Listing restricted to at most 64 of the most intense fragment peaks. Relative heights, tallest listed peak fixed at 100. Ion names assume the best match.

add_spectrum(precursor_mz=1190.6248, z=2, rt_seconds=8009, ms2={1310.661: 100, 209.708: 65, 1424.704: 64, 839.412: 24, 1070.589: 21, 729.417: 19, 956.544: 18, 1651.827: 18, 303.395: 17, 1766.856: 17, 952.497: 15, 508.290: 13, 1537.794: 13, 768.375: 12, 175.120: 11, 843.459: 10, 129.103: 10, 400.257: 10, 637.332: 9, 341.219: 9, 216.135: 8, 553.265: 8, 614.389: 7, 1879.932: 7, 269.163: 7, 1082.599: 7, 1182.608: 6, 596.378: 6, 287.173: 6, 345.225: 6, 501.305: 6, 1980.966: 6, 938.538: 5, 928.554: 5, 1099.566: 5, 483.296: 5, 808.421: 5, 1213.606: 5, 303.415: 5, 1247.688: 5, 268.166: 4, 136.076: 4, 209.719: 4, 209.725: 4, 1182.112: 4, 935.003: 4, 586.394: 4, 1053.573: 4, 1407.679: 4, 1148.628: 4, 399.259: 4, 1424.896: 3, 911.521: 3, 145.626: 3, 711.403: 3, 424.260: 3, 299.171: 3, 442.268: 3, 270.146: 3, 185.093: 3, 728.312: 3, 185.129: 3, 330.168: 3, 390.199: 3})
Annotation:
| m/z | ion |
|---|---|
| 175.120 | y1 |
| 345.225 | y3 |
| 508.290 | y4 |
| 637.332 | y5 |
| 768.375 | y6 |
| 839.412 | y7 |
| 952.497 | y8 |
| 1099.566 | y9 |
| 1213.606 | y10 |
| 1310.661 | y11 |
| 1424.704 | y12 |
| 1537.794 | y13 |
| 1651.827 | y14 |
| 1766.856 | y15 |
| 1879.932 | y16 |
| 216.135 | b2 |
| 287.173 | b3 |
| 400.257 | b4 |
| 501.305 | b5 |
| 614.389 | b6 |
| 729.417 | b7 |
| 843.459 | b8 |
| 956.544 | b9 |
| 1070.589 | b10 |
| 1407.679 | y12-NH3 |
| 269.163 | b3-H2O |
| 270.146 | b3-NH3 |
| 483.296 | b5-H2O |
| 596.378 | b6-H2O |
| 711.403 | b7-H2O |
| 938.538 | b9-H2O |
| 586.394 | a6 |
| 928.554 | a9 |
| 1182.112 | prec-NH3 2+ |
| 185.129 | internal AL |
| 330.168 | internal TLD |
| 399.259 | internal ALTL |
| 136.076 | imm(Y) |
| 1182.608 | prec-NH3 2+ iso1 |
Leading candidate: SKALTLDNINPNFIAMEYAVR
Assignment confidence: very strong
Next best: none
Modifications: none
Mass error: +3.9 ppm
Bonds covered: 18 of 20
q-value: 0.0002
Termini: one end was not made by the enzyme
Order not fixed by the main ion series: S1-K2, A19-V20

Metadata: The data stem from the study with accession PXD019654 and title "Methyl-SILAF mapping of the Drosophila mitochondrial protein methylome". In terms of species, the sample is from Drosophila melanogaster. Digestion of the proteins employed trypsin. Fragmentation | HCD.